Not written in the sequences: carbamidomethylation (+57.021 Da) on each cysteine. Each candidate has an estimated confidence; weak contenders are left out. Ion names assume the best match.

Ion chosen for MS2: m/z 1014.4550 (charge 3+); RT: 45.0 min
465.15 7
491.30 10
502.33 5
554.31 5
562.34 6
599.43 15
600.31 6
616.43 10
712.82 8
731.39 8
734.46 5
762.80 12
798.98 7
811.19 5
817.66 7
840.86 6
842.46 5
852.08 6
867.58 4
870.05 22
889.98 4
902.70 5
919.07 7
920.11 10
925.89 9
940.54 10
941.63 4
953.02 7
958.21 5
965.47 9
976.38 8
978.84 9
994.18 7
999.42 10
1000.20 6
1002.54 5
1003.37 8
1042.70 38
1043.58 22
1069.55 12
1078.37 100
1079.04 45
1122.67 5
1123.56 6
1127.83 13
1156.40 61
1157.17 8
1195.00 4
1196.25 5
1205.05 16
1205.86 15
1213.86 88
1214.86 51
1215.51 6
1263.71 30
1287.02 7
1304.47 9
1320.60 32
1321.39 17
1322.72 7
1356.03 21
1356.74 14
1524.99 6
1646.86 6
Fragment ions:
1122.67 → y(9)
1322.72 → y(11) +TV
1524.99 → y(13) +TT
919.07 → y(17)(2+)
999.42 → y(18)(2+) +C
1042.70 → y(19)(2+) +S
1078.37 → y(20)(2+) +A
1127.83 → y(21)(2+) +V
1156.40 → y(22)(2+) +G
1213.86 → y(23)(2+) +D
1320.60 → y(25)(2+) +NV
616.43 → b(6)
731.39 → b(7) +D
1304.47 → b(13)
1195.00 → b(24)(2+)
599.43 → b(6)-NH3
940.54 → b(10)-H2O
1356.03 → y(26)(2+) or b(26)(2+)
600.31 → b(6)-NH3+i
941.63 → b(10)-H2O+i
Assignment: NGCANVDGVASCVGGVTTTVETHTCYVGR
ID confidence: high
Mods: only the fixed ones
Chemical formula: C122H197N39O46S3
Explained intensity: 49%
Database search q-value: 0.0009
Protein match: Uncharacterized protein (ACA1_321390, L8HIB1)
Organism: Acanthamoeba castellanii
Observed mass: 3040.343 Da
Residues the ladder does not order: N1-A4, N5-V6, G14-V16, T19-V20, E21-T24, C25-R29

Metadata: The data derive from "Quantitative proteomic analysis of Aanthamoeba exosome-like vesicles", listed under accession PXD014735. The sample derives from Acanthamoeba castellanii. Sample details: strain: ATCC 30010; material: extracellular vesicles from culture supernatant; medium: PYG medium (proteose peptone yeast extract glucose); extract: exosome-like vesicle protein, trypsin digest, desalted. Digest: trypsin. The fragmentation method was CID, and the measurements were made on LTQ Orbitrap. Low-resolution MS/MS; allow 0.5 m/z on fragment masses.